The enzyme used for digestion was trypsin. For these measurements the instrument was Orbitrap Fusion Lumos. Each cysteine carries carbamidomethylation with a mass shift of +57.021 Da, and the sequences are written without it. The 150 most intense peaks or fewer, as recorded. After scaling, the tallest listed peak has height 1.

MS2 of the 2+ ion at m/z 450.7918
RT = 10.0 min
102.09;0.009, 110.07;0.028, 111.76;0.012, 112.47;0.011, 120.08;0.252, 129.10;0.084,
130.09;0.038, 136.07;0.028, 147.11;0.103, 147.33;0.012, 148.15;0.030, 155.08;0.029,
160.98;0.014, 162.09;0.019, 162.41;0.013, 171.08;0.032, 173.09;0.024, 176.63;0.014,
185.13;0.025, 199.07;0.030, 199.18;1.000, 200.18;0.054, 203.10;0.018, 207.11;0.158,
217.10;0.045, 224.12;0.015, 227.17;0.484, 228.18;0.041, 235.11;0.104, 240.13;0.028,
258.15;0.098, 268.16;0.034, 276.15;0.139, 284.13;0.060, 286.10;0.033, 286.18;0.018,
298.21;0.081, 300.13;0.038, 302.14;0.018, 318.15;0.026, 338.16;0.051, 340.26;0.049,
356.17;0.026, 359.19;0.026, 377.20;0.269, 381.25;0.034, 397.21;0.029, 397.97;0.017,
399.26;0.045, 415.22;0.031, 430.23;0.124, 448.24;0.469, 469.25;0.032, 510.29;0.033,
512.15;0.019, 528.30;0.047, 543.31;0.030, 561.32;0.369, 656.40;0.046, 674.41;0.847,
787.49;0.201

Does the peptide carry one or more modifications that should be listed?
No.

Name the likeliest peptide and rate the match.
LLLIATEK [very strong]

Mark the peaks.
mz,ion
199.18,a(2)
674.41,y(6)
227.17,b(2)
448.24,y(4)
561.32,y(5)
377.20,y(3)
787.49,y(7)
276.15,y(2)
430.23,y(4)-H2O
147.11,y(1)
258.15,y(2)-H2O
129.10,y(1)-H2O
298.21,internal LIA
200.18,a(2)+i
340.26,b(3)
656.40,y(6)-H2O
399.26,internal LIAT
228.18,b(2)+i
130.09,y(1)-NH3
268.16,internal IAT-H2O
415.22,internal IATE
543.31,y(5)-H2O
155.08,internal AT-H2O
359.19,y(3)-H2O
185.13,internal IA
173.09,internal AT
286.18,internal IAT
302.14,internal ATE

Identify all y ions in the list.
y1, y2, y3, y4, y5, y6 and y7.

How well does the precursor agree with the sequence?
The calculated m/z comes out at 450.7919, for an error of -0.1 ppm.